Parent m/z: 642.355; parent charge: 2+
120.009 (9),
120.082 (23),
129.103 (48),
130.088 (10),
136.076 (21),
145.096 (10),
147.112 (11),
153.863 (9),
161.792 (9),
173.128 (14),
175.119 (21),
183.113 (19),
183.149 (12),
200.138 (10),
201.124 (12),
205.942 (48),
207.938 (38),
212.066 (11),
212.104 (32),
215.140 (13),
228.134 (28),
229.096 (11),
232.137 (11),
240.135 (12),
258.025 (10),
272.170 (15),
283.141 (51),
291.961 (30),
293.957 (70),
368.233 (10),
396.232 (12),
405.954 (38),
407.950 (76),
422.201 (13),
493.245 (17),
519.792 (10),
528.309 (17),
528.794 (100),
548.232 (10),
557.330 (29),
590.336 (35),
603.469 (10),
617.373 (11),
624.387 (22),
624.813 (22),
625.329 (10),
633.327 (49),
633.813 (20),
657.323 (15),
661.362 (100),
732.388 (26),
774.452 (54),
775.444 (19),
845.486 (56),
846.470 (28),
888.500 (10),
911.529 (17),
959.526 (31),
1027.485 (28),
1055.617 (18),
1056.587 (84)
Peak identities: 175.119 (y1 +R); 232.137 (y2 +G); 661.362 (y7); 774.452 (y8 +I); 845.486 (y9 +A); 959.526 (y10 +N); 1056.587 (y11 +P); 528.794 (y11²⁺); 228.134 (b2 +LN); 519.792 (y11-H2O²⁺); 422.201 (b4-NH3); 493.245 (b5-NH3); 200.138 (a2); 283.141 (PNA internal)
Top candidate: LNPNAIASATVGR
Match confidence: 0.99
PTMs: none
Elemental formula: C54H94N18O18
Share of listed intensity explained: 36%
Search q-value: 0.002
Residues the ladder does not order: L1-N2, A7-V11

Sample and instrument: The sample was digested using trypsin. Setup: LTQ Orbitrap Elite, HCD.